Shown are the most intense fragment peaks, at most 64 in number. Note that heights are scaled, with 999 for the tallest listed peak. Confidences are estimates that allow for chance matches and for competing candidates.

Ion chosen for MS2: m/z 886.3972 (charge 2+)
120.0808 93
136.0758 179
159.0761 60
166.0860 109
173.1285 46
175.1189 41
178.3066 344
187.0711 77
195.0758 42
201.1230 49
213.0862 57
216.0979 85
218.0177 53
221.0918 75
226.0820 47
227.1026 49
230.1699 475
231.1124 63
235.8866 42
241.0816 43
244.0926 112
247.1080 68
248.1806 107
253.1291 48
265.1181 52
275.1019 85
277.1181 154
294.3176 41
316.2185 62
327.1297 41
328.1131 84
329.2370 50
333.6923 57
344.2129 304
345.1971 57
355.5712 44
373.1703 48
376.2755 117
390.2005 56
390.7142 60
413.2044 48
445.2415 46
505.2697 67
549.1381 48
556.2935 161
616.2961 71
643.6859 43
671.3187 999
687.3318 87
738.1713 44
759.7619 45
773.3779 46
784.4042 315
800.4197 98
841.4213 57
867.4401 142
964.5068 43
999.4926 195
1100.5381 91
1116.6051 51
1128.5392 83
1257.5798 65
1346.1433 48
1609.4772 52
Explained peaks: 166.0860: y1 +F | 344.2129: b1 +[+229.1629]-N | 556.2935: b3 +PD | 671.3187: b4 +D | 784.4042: b5 +I | 999.4926: b7 +TN | 1128.5392: b8 +E | 1257.5798: b9 +E | 277.1181: y2-H2O | 867.4401: b6-H2O | 316.2185: a1 | 1100.5381: a8 | 159.0761: internal GE-CO | 187.0711: internal GE | 213.0862: internal PD | 216.0979: internal TN | 221.0918: internal YG | 226.0820: internal NE-H2O | 244.0926: internal NE | 328.1131: internal PDD | 120.0808: Imm-F | 136.0758: Imm-Y | 230.1699: intact tag
Best candidate: [+229.1629]-NPDDITNEEYGEF [high, 99%]
Calculated monoisotopic mass: 1770.7787 Da; Mass error: +0.6 ppm; Matched intensity: 61%; Bond coverage: 8 of 12; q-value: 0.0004; Protein match: Heat shock protein HSP 90-alpha (Hsp90aa1, P07901); Residues: 301-313; Protein's organism: Mus musculus; Measured neutral mass: 1770.780 Da; Residues whose order the peaks leave open: P2-D3, T6-N7, Y10-E12

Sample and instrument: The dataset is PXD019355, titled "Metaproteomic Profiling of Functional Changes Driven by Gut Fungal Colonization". organism=Mus musculus. The sample: material: jejunal tissue. The protein sample was treated with trypsin for digestion. Note that the data were acquired on Orbitrap Fusion Lumos with HCD fragmentation.